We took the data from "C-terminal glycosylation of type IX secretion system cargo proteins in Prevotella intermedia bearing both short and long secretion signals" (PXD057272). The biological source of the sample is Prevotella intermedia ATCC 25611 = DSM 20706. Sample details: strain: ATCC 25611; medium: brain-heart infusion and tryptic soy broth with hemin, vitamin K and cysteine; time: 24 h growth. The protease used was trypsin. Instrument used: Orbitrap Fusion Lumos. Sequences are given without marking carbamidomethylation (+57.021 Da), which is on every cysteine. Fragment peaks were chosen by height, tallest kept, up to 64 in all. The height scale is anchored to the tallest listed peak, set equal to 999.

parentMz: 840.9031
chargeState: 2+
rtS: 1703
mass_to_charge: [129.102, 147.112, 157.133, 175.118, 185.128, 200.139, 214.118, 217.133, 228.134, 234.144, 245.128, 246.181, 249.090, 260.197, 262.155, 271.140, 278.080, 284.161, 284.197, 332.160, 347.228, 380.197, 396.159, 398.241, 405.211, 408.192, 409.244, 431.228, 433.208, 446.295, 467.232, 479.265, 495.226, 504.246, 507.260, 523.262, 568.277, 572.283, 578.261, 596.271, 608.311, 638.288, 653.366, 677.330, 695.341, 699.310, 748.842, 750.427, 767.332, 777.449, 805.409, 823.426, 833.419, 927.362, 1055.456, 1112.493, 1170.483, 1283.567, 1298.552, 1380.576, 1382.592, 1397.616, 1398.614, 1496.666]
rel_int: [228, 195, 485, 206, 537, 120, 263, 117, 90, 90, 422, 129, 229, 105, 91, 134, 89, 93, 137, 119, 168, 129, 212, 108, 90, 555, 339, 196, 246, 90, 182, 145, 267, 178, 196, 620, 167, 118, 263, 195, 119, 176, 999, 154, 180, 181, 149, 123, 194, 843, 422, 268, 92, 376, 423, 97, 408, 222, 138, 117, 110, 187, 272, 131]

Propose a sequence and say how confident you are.
AIVNLDKCEDGQYR, probability 99%

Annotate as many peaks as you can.
157.133 a2, 175.118 y1, 185.128 b2, 284.197 b3, 398.241 b4, 523.262 y4, 638.288 y5, 699.310 y11(2+), 748.842 y12(2+), 767.332 y6, 927.362 y7, 1055.456 y8, 1170.483 y9, 1283.567 y10, 1380.576 y11-NH3, 1397.616 y11, 1398.614 y11+i, 1496.666 y12

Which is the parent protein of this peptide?
Penicillin-binding protein (CTM58_08995, A0A2G9IGN1), residues 278 to 291; it is shared, with other genes numbering 10.

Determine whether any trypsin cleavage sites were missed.
1, after K7.